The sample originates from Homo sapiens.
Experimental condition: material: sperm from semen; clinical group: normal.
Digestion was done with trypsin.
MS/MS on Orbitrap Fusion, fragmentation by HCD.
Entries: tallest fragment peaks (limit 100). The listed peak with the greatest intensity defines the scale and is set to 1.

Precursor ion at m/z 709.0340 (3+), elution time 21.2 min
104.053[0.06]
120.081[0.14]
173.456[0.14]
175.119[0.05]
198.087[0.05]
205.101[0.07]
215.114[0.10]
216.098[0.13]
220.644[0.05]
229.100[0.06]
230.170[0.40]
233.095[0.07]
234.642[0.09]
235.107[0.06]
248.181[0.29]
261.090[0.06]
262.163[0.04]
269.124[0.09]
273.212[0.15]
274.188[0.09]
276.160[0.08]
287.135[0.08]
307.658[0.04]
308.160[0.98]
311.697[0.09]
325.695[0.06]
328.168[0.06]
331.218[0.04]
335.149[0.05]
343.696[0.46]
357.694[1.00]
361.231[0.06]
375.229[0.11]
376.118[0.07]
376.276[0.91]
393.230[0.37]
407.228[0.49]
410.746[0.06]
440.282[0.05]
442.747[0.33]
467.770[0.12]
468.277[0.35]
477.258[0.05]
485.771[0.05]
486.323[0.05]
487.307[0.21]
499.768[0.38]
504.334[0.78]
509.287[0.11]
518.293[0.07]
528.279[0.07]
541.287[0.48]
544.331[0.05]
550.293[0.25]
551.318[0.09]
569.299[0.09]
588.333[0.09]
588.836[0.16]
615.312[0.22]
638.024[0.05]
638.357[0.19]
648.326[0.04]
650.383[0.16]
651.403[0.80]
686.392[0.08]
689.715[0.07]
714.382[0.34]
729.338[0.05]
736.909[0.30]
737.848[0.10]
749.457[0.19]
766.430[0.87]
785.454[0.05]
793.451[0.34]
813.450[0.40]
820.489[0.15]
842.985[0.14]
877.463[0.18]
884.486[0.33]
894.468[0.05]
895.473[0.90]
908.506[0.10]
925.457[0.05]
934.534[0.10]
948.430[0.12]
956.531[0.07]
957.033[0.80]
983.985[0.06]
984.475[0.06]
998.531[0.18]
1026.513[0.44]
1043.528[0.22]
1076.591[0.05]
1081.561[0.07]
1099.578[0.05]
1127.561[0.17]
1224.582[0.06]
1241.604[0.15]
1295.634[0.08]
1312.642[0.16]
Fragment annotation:
y1 +K(tmt)	376.276
y2 +Q	504.334
y3 +F	651.403
y4 +D	766.430
y5 +E	895.473
y6 +M	1026.513
y7 +T	1127.561
y8 +N	1241.604
y9 +A	1312.642
b1 +(tmt)-T	331.218
b2 +H	468.277
b2^2+	234.642
b3 +M(ox)	615.312
b3^2+	308.160
b4 +V	714.382
b4^2+	357.694
b5 +V	813.450
b5^2+	407.228
b6 +A	884.486
b6^2+	442.747
b7 +N	998.531
b7^2+	499.768
b8 +T	1099.578
b8^2+	550.293
b11^2+ +MED	737.848
y2-18	486.323
y2-17	487.307
y5-18	877.463
y8-17	1224.582
b3-64	551.318
b4-64	650.383
b6-64	820.489
b7-64	934.534
b8-18	1081.561
b8-18^2+	541.287
b11-17^2+	729.338
a2	440.282
a5	785.454
NT-18 internal	198.087
TM-28 internal	205.101
NT internal	216.098
TM internal	233.095
ME internal	261.090
ANT-18 internal	269.124
ANT internal	287.135
MED internal	376.118
imm M	104.053
imm F	120.081
whole tag	230.170
Likeliest peptide: (tmt)-THM(ox)VVANTMEDFQK(tmt)
Confidence: confident
Close rivals: nothing close
Chemical formula: C86[13C]8H151N21[15N]2O28S2 | Theoretical neutral mass: 2124.0749 Da | Mass error: +2.5 ppm | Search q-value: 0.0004